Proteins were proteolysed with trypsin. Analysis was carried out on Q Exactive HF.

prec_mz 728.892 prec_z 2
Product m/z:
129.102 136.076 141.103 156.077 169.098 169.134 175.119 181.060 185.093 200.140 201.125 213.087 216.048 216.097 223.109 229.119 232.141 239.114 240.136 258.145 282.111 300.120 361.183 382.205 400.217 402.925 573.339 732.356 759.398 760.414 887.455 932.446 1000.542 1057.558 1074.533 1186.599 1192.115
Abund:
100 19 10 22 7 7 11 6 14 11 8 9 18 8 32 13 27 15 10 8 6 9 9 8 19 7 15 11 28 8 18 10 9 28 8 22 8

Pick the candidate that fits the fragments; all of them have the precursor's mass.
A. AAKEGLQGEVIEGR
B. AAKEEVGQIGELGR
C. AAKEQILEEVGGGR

AAKEGLQGEVIEGR, option A.

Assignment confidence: 0.99
Explained peaks:
759.398,y7
1057.558,y10
232.141,y2
1186.599,y11
400.217,b4
887.455,y8
573.339,y5
175.119,y1
361.183,y3
1000.542,y9
382.205,b4-H2O